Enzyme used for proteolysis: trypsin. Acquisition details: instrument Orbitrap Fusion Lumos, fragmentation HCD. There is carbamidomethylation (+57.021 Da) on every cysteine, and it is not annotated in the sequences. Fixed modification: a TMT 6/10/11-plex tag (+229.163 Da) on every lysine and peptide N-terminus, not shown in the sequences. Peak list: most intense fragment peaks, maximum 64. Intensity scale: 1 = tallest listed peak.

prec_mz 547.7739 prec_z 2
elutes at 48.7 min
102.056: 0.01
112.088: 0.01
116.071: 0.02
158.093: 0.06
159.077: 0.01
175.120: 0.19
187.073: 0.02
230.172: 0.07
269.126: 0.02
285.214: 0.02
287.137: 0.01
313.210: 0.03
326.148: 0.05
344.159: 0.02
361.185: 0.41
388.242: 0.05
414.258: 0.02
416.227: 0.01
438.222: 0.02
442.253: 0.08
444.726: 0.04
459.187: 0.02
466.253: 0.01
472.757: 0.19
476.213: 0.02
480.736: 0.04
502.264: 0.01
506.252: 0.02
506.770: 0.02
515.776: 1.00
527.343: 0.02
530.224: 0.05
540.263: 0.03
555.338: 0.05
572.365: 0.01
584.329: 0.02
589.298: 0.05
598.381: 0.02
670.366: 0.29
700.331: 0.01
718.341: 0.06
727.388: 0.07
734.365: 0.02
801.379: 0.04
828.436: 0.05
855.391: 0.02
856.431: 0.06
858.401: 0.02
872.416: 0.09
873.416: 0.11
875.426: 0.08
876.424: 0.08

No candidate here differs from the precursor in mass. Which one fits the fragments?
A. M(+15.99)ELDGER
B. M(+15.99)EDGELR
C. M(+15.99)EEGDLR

A, M(+15.99)ELDGER.

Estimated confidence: 99%
Fragment matches:
ion	m/z
y1 +R	175.120
y3 +GE	361.185
y4 +D	476.213
y5 +L	589.298
y6 +E	718.341
b2 +M(+15.99)E	506.252
b4 +LD	734.365
y1-17	158.093
y2-17	287.137
y3-17	344.159
y4-17	459.187
y6-18	700.331
b2-64	442.253
b3-64	555.338
b4-64	670.366
b5-64	727.388
b6-64	856.431
prec-64^2	515.776
imm E	102.056
imm R-17	112.088
whole tag	230.172